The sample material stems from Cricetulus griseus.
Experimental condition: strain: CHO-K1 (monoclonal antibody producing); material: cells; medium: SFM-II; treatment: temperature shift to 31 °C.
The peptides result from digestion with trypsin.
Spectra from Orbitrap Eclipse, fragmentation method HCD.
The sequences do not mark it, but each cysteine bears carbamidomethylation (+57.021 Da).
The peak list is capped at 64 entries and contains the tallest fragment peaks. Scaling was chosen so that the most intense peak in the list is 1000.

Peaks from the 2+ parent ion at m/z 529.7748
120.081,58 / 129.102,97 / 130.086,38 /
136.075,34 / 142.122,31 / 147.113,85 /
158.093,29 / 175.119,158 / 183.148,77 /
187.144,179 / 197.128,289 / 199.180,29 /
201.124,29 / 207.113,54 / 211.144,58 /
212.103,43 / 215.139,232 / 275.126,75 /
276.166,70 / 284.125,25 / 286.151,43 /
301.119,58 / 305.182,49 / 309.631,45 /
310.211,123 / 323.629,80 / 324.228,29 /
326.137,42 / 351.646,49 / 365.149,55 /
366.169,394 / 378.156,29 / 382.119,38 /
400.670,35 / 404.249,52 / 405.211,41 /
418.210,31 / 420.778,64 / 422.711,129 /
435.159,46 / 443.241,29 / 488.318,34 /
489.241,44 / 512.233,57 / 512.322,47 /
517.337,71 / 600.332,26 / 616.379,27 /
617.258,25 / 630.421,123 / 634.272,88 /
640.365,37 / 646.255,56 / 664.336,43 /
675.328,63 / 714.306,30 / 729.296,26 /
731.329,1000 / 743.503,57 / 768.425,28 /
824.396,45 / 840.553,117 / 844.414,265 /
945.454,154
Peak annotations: 158.093 y1-NH3 | 175.119 y1 | 183.148 int. LP-CO | 187.144 a2 | 197.128 b2-H2O | 211.144 int. LP | 212.103 int. PN | 215.139 b2 | 276.166 y2 | 310.211 b3-H2O | 366.169 y6^2 | 405.211 y3 | 422.711 y7^2 | 634.272 y5 | 714.306 y6-NH3 | 731.329 y6 | 844.414 y7 | 945.454 y8
Candidates:
* ITLPNDETR (99%)
PTMs: none
Formula: C44H75N13O17
Calculated monoisotopic mass: 1057.5404 Da
Bonds covered: 7 of 8
Source protein: Ubiquitin conjugation factor E4 (Ube4b, A0A9J7GMX7)
Position in protein: 823-831
Taxon: Cricetulus griseus
Measured neutral mass: 1057.535 Da
Residues whose order the peaks leave open: N5-D6